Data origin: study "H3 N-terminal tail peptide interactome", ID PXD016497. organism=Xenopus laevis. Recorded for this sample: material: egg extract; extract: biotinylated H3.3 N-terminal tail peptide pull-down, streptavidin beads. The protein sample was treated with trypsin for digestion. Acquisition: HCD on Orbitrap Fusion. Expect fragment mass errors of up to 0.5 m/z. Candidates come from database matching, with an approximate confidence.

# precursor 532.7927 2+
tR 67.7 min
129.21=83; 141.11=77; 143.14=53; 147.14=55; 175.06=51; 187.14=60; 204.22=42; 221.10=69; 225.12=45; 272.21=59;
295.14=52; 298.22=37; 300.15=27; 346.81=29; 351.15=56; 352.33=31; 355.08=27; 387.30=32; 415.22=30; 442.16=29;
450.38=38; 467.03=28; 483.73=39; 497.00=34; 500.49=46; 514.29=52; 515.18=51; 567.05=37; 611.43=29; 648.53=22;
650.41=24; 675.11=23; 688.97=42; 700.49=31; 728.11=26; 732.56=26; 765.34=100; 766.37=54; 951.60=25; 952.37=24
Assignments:
| m/z | ion |
|---|---|
| 129.21 | y1-H2O |
| 147.14 | y1 |
| 204.22 | y2 |
| 272.21 | a2 |
| 300.15 | b2 |
| 351.15 | y3 |
| 387.30 | a3 |
| 415.22 | b3 |
| 450.38 | y4 |
| 650.41 | y6 |
| 765.34 | y7 |
| 766.37 | y7 M+1 |
| 951.60 | y8 |
Call: LWDTVVFGK
P(correct): 99%
Modifications: none | Chemical formula: C52H77N11O13 | Theoretical neutral mass: 1063.5702 Da | Mass error: +0.6 ppm | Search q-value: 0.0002 | Precursor neutral mass: 1063.571 Da | Order not shown by the fragments: T4-V5